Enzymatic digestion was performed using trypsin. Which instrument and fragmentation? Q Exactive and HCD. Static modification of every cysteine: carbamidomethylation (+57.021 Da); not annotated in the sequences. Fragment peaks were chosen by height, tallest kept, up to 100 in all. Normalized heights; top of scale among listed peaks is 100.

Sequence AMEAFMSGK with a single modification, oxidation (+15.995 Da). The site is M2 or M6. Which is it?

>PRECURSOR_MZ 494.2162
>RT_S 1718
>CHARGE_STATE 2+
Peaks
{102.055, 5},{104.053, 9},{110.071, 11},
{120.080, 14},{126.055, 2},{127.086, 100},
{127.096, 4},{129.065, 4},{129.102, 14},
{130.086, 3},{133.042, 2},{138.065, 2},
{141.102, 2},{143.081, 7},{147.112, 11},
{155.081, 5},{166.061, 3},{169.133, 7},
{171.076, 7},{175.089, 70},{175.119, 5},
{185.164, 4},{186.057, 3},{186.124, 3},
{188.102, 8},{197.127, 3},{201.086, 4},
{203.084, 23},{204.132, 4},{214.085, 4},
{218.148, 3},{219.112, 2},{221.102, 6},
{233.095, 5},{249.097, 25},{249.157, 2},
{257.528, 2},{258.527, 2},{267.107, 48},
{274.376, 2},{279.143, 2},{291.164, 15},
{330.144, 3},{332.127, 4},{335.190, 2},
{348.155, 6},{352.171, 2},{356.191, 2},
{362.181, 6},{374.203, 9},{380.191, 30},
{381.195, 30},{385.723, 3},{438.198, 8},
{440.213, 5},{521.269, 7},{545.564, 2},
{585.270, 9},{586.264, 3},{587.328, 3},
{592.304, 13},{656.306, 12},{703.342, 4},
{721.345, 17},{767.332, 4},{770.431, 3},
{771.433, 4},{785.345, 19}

A modification at M6 accounts for b2 at 203.084, y6 at 656.306 and y7 at 785.345, whereas one at M2 does not. So it is M6: AMEAFM[+15.9949]SGK.

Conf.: 99%
Peaks accounted for: 102.055 imm(E) | 104.053 imm(M) | 120.080 imm(F) | 129.102 y1-H2O | 130.086 y1-NH3 | 147.112 y1 | 175.089 a2 | 186.124 y2-H2O | 203.084 b2 | 204.132 y2 | 291.164 y3 | 330.144 EAF-H2O internal | 332.127 b3 | 348.155 EAF internal | 374.203 y4-CH4SO | 438.198 y4 | 521.269 y5-CH4SO | 585.270 y5 | 592.304 y6-CH4SO | 656.306 y6 | 721.345 y7-CH4SO | 767.332 y7-H2O | 785.345 y7